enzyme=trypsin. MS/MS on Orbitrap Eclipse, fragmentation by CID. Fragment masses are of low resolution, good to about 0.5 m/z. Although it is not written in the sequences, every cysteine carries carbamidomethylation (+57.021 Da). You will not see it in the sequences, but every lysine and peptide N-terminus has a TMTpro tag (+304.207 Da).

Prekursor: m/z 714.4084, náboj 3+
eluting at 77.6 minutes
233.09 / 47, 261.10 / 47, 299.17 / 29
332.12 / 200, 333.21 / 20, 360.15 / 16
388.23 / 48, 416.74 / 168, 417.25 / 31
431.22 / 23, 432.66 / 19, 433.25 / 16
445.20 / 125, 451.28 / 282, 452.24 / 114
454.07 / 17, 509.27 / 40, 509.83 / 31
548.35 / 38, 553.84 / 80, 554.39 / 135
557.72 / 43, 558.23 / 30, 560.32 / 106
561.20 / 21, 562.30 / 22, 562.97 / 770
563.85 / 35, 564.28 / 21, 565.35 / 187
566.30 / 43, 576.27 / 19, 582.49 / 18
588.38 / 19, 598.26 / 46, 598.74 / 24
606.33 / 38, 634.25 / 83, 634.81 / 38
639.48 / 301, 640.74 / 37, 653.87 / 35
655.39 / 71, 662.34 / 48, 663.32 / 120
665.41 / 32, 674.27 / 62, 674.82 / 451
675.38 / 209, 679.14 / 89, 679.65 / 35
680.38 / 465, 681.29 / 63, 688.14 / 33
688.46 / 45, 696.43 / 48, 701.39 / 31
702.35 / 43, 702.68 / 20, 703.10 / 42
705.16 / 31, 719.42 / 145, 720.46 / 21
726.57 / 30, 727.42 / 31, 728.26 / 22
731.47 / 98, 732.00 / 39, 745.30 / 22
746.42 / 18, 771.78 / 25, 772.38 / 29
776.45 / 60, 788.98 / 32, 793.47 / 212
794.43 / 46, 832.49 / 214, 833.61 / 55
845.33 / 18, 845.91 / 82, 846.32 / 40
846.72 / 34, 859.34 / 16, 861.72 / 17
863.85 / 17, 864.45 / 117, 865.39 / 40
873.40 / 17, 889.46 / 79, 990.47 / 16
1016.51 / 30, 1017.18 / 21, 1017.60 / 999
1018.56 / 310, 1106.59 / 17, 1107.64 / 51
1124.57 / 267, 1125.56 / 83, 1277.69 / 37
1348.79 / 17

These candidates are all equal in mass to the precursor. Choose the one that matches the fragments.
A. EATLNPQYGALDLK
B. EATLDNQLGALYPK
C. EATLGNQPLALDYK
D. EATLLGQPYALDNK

D. The matched b and y ions number 8 for A, 4 for B, 6 for C and 16 for D.

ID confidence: 0.99
Interpreted peaks: 416.74 is b5++; 445.20 is b6++; 451.28 is y1; 452.24 is y1 isotope; 509.27 is b7++; 548.35 is y2-NH3; 562.97 is y7++; 565.35 is y2; 566.30 is y2 isotope; 606.33 is b3; 639.48 is b9++; 655.39 is y9++; 662.34 is y3-H2O; 663.32 is y3-NH3; 674.82 is b10++; 680.38 is y3; 681.29 is y3 isotope; 701.39 is b4-H2O; 719.42 is b4; 720.46 is b4 isotope; 731.47 is b11++; 776.45 is y4-NH3; 788.98 is b12++; 793.47 is y4; 794.43 is y4 isotope; 832.49 is b5; 833.61 is b5 isotope; 864.45 is y5; 865.39 is y5 isotope; 889.46 is b6; 1017.60 is b7; 1018.56 is b7 isotope; 1124.57 is y7; 1125.56 is y7 isotope; 1277.69 is b9; 1348.79 is b10